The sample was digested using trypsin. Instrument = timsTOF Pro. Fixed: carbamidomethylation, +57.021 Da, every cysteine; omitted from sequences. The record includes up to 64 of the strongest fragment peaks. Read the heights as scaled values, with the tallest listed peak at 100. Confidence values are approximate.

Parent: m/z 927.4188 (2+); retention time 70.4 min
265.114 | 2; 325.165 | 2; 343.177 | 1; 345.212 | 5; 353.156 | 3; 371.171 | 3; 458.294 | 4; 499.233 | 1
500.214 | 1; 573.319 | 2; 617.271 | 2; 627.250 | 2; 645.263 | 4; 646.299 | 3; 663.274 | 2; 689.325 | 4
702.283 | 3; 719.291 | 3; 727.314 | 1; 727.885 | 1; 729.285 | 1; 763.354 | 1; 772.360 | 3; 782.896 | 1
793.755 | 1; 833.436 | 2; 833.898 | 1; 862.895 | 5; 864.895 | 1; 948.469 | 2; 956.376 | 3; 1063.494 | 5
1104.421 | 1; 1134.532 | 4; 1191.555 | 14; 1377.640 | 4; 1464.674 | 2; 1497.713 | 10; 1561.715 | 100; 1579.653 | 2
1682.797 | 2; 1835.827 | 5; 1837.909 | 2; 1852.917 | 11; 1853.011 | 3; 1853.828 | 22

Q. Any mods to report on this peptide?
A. Yes (oxidation on M11).

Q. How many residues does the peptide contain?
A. Residue count: 16.

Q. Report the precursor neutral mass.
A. 1852.823 Da, calculated as (m/z − 1.00728) × 2.

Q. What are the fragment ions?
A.
345.212 → y3 +PTK
458.294 → y4 +L
573.319 → y5 +D
833.436 → y7 +LM(+15.99)
948.469 → y8 +D
1063.494 → y9 +D
1134.532 → y10 +A
1191.555 → y11 +G
1377.640 → y12 +W
689.325 → y12++
1464.674 → y13 +S
1561.715 → y14 +P
862.895 → y15++ +Y
663.274 → b5
1497.713 → y14-CH4SO
772.360 → y14-H2O++
645.263 → b5-H2O
702.283 → b6-H2O
265.114 → a2
1853.828 → parent
371.171 → int PSW

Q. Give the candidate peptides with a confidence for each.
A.
1) EYPSWGADDLM(+15.99)DLPTK (99%)

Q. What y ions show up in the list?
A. y3, y4, y5, y7, y8, y9, y10, y11, y12, y13, y14 and y15.

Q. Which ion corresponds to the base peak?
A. The m/z 1561.715 peak is y14, meaning the last 14 residues (PSWGADDLMDLPTK), charge 1+.

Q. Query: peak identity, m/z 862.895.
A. m/z 862.895 represents y15++, namely the last 15 residues (YPSWGADDLMDLPTK), charge 2+.

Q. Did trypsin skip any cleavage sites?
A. Missed cleavages: none.